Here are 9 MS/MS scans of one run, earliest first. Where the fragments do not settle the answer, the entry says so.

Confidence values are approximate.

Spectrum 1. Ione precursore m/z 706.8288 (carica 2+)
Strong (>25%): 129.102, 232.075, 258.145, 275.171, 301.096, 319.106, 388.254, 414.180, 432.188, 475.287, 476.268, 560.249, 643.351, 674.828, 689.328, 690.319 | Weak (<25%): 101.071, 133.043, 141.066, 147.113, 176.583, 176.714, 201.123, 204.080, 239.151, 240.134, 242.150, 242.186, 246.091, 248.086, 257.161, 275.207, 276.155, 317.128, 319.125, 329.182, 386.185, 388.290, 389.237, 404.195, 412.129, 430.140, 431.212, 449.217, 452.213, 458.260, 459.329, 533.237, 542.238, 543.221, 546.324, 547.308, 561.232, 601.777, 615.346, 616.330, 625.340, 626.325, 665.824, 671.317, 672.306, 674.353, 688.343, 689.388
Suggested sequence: SAEREKEMASM(+15.99)K
Estimated confidence: moderate, 75%
Other contenders: SAEREKEM(+15.99)ASMK - very low, 10%
Marked peaks for the leading candidate:
- 129.102: y1-H2O
- 141.066: b2-H2O
- 147.113: y1
- 452.213: y4
- 560.249: b10²⁺
- 674.828: precursor-CH4SO²⁺

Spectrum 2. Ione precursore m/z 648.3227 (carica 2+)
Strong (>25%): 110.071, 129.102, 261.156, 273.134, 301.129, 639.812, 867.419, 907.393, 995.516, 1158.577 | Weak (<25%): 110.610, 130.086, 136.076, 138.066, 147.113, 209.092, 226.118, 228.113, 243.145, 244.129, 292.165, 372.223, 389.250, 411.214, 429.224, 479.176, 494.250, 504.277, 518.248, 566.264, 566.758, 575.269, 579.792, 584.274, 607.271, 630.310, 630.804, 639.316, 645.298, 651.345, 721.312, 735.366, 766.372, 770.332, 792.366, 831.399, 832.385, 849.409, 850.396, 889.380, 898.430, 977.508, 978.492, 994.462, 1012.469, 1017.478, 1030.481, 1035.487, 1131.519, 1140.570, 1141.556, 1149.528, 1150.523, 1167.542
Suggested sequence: HYKTDFDKNK
Estimated confidence: very high, 99%
Other contenders: none found
Modified residues: none
Formula: C58H86N16O18
Monoisotopic mass: 1294.6306 Da
Marked peaks:
- 110.071: imm H
- 129.102: y1-H2O
- 130.086: y1-NH3
- 136.076: imm Y
- 147.113: y1
- 243.145: y2-H2O
- 244.129: y2-NH3
- 261.156: y2
- 273.134: a2
- 292.165: int(YK)
- 301.129: b2
- 372.223: y3-NH3
- 389.250: y3
- 411.214: b3-H2O
- 429.224: b3
- 479.176: int(TDFD)
- 504.277: y4
- 518.248: b8²⁺
- 566.264: b9-H2O²⁺
- 566.758: b9-NH3²⁺
- 575.269: b9²⁺
- 579.792: y9²⁺
- 639.316: precursor-H2O²⁺
- 639.812: precursor-NH3²⁺
- 645.298: b5
- 651.345: y5
- 766.372: y6
- 792.366: b6
- 849.409: y7-H2O
- 850.396: y7-NH3
- 867.419: y7
- 889.380: b7-H2O
- 907.393: b7
- 977.508: y8-H2O
- 978.492: y8-NH3
- 995.516: y8
- 1017.478: b8-H2O
- 1035.487: b8
- 1131.519: b9-H2O
- 1140.570: y9-H2O
- 1141.556: y9-NH3
- 1149.528: b9
- 1150.523: b9 iso1
- 1158.577: y9

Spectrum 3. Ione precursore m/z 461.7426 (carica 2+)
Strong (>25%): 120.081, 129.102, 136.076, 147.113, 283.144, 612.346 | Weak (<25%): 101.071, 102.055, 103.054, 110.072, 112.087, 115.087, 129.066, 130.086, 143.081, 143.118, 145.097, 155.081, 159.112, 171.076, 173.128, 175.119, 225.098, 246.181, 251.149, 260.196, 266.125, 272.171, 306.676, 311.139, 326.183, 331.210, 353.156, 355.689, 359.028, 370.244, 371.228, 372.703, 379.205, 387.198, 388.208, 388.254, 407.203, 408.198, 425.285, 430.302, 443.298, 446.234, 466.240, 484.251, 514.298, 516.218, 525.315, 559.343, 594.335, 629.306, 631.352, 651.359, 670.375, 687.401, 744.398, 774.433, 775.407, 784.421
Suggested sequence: FYSHQLK
Estimated confidence: very high, 99%
Other contenders: none found
Modified residues: none
Formula: C44H63N11O11
Monoisotopic mass: 921.4709 Da
Marked peaks:
- 101.071: imm Q
- 110.072: imm H
- 120.081: imm F
- 129.102: y1-H2O
- 130.086: y1-NH3
- 136.076: imm Y
- 147.113: y1
- 225.098: int(SH)
- 260.196: y2
- 266.125: int(HQ)
- 283.144: a2
- 306.676: y5²⁺
- 311.139: b2
- 353.156: int(SHQ)
- 370.244: y3-H2O
- 371.228: y3-NH3
- 379.205: y6-H2O²⁺
- 388.208: y6²⁺
- 388.254: y3
- 466.240: int(SHQL)
- 516.218: int(YSHQ)
- 525.315: y4
- 594.335: y5-H2O
- 612.346: y5
- 775.407: y6

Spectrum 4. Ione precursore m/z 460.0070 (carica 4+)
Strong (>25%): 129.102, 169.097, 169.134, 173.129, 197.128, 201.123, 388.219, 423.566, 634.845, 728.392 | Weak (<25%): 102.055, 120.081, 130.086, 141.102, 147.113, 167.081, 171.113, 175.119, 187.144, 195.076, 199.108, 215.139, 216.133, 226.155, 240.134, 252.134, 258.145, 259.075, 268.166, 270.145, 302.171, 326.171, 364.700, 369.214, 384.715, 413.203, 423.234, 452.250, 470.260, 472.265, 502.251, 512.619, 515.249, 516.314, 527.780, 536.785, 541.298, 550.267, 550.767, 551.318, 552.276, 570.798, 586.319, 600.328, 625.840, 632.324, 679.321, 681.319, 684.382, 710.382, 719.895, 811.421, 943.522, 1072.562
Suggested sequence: SLTPAVPVESKPDKPSGK
Estimated confidence: very high, 99%
Other contenders: none found
Modified residues: none
Formula: C81H137N21O27
Monoisotopic mass: 1835.9993 Da
Marked peaks:
- 102.055: imm E
- 129.102: y1-H2O
- 130.086: y1-NH3
- 141.102: int(PA-CO)
- 147.113: y1
- 169.097: int(PA)
- 169.134: int(VP-CO)
- 171.113: int(AV)
- 173.129: a2
- 187.144: int(LT-CO)
- 197.128: int(VP)
- 199.108: int(TP)
- 201.123: b2
- 215.139: int(LT)
- 216.133: int(SK)
- 226.155: int(KP)
- 252.134: int(TPA-H2O)
- 268.166: int(PAV)
- 270.145: int(TPA)
- 302.171: b3
- 326.171: int(PVE)
- 364.700: y7²⁺
- 369.214: int(TPAV)
- 384.715: y15⁴⁺
- 388.219: y4
- 413.203: int(PVES)
- 423.566: y12³⁺
- 452.250: b5-H2O
- 470.260: b5
- 472.265: y9²⁺
- 512.619: y15³⁺
- 516.314: y5
- 527.780: y10-H2O²⁺
- 536.785: y10²⁺
- 541.298: int(PVESK)
- 551.318: b6-H2O
- 586.319: y11²⁺
- 625.840: y12-H2O²⁺
- 634.845: y12²⁺
- 684.382: y13²⁺
- 710.382: y7-H2O
- 719.895: y14²⁺
- 728.392: y7
- 943.522: y9
- 1072.562: y10

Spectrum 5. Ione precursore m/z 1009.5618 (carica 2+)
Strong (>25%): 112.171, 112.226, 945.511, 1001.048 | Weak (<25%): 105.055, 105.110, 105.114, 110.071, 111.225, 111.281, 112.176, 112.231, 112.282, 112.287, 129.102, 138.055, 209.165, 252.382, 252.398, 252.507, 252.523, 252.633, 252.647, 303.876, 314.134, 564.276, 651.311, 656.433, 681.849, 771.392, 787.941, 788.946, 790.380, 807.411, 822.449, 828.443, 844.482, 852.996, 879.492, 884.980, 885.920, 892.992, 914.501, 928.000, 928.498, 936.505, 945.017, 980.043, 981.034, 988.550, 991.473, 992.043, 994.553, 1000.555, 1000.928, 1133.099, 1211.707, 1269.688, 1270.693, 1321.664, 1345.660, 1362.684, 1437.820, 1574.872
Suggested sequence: (+42.01)-AAEIHSRPQSSRPVLLSK
Estimated confidence: high, 90%
Other contenders: none found
Modified residues: acetylation on the N-terminus
Formula: C87H148N28O27
Monoisotopic mass: 2017.1069 Da
Marked peaks:
- 110.071: imm H
- 129.102: y1-H2O
- 314.134: b3
- 564.276: b5
- 651.311: b6
- 656.433: y6
- 681.849: b12²⁺
- 771.392: b14-NH3²⁺
- 787.941: y14-NH3²⁺
- 790.380: b7-NH3
- 807.411: b7
- 844.482: y15-NH3²⁺
- 852.996: y15²⁺
- 892.992: b16²⁺
- 928.000: b17-NH3²⁺
- 928.498: b17-NH3²⁺ iso1
- 936.505: b17²⁺
- 1000.555: precursor-H2O²⁺
- 1001.048: precursor-NH3²⁺
- 1211.707: y11
- 1345.660: b12-NH3
- 1362.684: b12
- 1437.820: y13-NH3
- 1574.872: y14-NH3

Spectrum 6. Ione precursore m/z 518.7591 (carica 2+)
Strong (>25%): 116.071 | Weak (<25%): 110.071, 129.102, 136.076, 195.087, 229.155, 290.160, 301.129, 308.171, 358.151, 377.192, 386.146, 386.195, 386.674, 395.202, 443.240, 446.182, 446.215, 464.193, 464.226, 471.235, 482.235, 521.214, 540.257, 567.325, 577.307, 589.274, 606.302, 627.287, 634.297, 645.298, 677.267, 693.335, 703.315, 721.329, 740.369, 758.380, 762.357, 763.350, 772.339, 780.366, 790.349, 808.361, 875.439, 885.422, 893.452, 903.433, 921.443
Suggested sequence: YYHGLSSLP
Estimated confidence: very high, 99%
Other contenders: none found
Modified residues: none
Formula: C49H69N11O14
Monoisotopic mass: 1035.5025 Da
Marked peaks:
- 110.071: imm H
- 116.071: y1
- 136.076: imm Y
- 195.087: int(HG)
- 229.155: y2
- 301.129: int(YH)
- 308.171: int(HGL)
- 358.151: int(YHG)
- 395.202: int(HGLS)
- 446.182: b3-H2O
- 464.193: b3
- 471.235: int(YHGL)
- 521.214: b4
- 606.302: a5
- 634.297: b5
- 693.335: a6
- 703.315: b6-H2O
- 721.329: b6
- 780.366: a7
- 790.349: b7-H2O
- 808.361: b7
- 893.452: a8
- 903.433: b8-H2O
- 921.443: b8

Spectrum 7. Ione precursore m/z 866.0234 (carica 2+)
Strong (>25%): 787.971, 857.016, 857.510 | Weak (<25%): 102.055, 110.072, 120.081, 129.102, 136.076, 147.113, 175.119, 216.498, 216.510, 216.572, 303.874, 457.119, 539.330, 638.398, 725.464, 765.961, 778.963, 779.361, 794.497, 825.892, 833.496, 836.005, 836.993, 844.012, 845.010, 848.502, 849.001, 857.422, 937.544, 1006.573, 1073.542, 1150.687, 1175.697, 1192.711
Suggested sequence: LLAGLTRPDVRPPLGR
Estimated confidence: high, 90%
Other contenders: none found
Modified residues: none
Formula: C77H135N25O20
Monoisotopic mass: 1730.0315 Da
Marked peaks:
- 175.119: y1
- 539.330: y5
- 725.464: b7
- 778.963: b15²⁺
- 794.497: y7
- 857.016: precursor-H2O²⁺
- 857.510: precursor-NH3²⁺
- 937.544: b9
- 1006.573: y9
- 1175.697: b11-NH3
- 1192.711: b11

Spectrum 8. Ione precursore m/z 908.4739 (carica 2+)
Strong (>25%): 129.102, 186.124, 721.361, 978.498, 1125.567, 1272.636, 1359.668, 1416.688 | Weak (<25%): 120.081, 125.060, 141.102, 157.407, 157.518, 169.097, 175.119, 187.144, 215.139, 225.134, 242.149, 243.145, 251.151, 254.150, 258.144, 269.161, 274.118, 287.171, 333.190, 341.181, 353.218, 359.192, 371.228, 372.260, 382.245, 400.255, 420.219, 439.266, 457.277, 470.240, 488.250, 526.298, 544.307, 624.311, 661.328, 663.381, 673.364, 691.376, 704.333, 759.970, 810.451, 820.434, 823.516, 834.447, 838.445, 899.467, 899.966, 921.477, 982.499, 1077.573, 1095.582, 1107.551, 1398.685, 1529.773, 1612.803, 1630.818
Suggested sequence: GKTLGSFFGSLPGFSSAR
Estimated confidence: very high, 99%
Other contenders: none found
Modified residues: none
Formula: C83H126N22O24
Monoisotopic mass: 1814.9315 Da
Marked peaks:
- 120.081: imm F
- 169.097: b2-NH3
- 175.119: y1
- 186.124: b2
- 187.144: int(TL-CO)
- 215.139: int(TL)
- 258.144: int(LGS)
- 269.161: b3-H2O
- 287.171: b3
- 333.190: y3
- 359.192: int(TLGS)
- 372.260: a4
- 382.245: b4-H2O
- 400.255: b4
- 420.219: y4
- 439.266: b5-H2O
- 457.277: b5
- 526.298: b6-H2O
- 544.307: b6
- 624.311: y6
- 663.381: a7
- 673.364: b7-H2O
- 691.376: b7
- 704.333: y7-NH3
- 721.361: y7
- 810.451: a8
- 820.434: b8-H2O
- 834.447: y8
- 838.445: b8
- 899.467: precursor-H2O²⁺
- 899.966: precursor-NH3²⁺
- 921.477: y9
- 978.498: y10
- 982.499: b10
- 1077.573: b11-H2O
- 1095.582: b11
- 1107.551: y11-H2O
- 1125.567: y11
- 1272.636: y12
- 1359.668: y13
- 1398.685: y14-H2O
- 1416.688: y14
- 1529.773: y15
- 1612.803: y16-H2O
- 1630.818: y16

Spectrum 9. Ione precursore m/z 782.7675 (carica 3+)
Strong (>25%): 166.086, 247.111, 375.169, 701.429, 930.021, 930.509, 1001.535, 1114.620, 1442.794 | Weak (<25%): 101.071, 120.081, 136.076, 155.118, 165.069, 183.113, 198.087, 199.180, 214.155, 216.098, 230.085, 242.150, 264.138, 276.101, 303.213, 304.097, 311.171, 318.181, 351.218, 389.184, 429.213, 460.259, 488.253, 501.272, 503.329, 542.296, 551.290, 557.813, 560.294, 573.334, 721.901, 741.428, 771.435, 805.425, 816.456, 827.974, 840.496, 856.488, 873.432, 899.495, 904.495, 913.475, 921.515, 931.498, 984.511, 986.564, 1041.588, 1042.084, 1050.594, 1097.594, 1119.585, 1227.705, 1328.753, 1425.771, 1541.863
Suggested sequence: VM(+15.99)QLFGLVNTLLANDPTSLRK
Estimated confidence: very high, 99%
Other contenders: none found
Modified residues: oxidation on M2
Formula: C104H176N28O31S
Monoisotopic mass: 2345.2777 Da
Marked peaks:
- 101.071: imm Q
- 120.081: imm F
- 183.113: b2-CH4SO
- 198.087: int(NT-H2O)
- 214.155: int(QL-CO)
- 216.098: int(NT)
- 242.150: int(QL)
- 247.111: b2
- 276.101: int(M(+15.99)Q)
- 303.213: y2
- 311.171: b3-CH4SO
- 318.181: int(LFG)
- 351.218: y6²⁺
- 375.169: b3
- 389.184: int(M(+15.99)QL)
- 460.259: a4
- 488.253: b4
- 501.272: y9²⁺
- 503.329: y4
- 557.813: y10²⁺
- 701.429: y6
- 721.901: y13²⁺
- 741.428: b7-CH4SO
- 771.435: y14²⁺
- 805.425: b7
- 816.456: y7
- 827.974: y15²⁺
- 840.496: b8-CH4SO
- 856.488: y16²⁺
- 904.495: b8
- 913.475: y8-NH3
- 921.515: y17-NH3²⁺
- 930.021: y17²⁺
- 984.511: y9-NH3
- 986.564: y18²⁺
- 1001.535: y9
- 1041.588: y19-H2O²⁺
- 1042.084: y19-NH3²⁺
- 1050.594: y19²⁺
- 1097.594: y10-NH3
- 1114.620: y10
- 1119.585: b10
- 1227.705: y11
- 1328.753: y12
- 1425.771: y13-NH3
- 1442.794: y13
- 1541.863: y14

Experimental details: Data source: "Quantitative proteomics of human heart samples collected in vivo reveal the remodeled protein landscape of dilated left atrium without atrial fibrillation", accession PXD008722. The sample analysed here came from Homo sapiens. For digestion, trypsin was used. Acquisition details: instrument Q Exactive, fragmentation HCD.